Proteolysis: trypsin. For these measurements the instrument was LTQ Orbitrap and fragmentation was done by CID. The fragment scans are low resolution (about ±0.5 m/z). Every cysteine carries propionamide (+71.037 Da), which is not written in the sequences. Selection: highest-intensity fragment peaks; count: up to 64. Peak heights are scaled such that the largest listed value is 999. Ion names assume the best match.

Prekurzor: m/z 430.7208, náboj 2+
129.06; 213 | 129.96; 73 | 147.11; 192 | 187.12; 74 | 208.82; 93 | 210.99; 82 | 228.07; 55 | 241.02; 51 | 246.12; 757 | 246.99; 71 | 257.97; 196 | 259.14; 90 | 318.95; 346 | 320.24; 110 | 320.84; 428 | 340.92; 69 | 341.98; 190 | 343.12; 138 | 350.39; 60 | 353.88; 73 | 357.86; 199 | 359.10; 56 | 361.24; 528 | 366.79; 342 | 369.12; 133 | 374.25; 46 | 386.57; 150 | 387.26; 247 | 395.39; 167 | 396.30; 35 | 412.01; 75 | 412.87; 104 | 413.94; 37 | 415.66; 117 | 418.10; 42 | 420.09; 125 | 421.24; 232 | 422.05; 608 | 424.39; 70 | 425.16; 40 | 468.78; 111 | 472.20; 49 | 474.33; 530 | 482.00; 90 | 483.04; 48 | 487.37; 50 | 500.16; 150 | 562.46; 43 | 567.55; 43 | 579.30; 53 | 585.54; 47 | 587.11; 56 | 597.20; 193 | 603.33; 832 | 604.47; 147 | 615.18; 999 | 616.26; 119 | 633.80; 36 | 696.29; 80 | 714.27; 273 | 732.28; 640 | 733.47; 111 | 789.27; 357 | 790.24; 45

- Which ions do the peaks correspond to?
  147.11  y1 +K
246.12  y2 +V
361.24  y3 +D
474.33  y4 +I
603.33  y5 +E
732.28  y6 +E
366.79  y6++
789.27  y7 +G
395.39  y7++
129.06  b2 +AG
257.97  b3 +E
387.26  b4 +E
500.16  b5 +I
615.18  b6 +D
714.27  b7 +V
228.07  y2-H2O
369.12  b4-H2O
597.20  b6-H2O
696.29  b7-H2O
472.20  a5
422.05  prec-H2O++
604.47  y5 13C
616.26  b6 13C
733.47  y6 13C
790.24  y7 13C

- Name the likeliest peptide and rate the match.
  AGEEIDVK (very strong)

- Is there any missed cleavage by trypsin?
  Zero missed sites.

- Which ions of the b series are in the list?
  b2, b3, b4, b5, b6 and b7.

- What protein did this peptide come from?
  Trigger factor (tig, A0A4P9CCH0), residues 209 to 216.

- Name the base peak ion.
  Assignment for m/z 615.18: b6, i.e. the first 6 residues (AGEEID), charge 1+.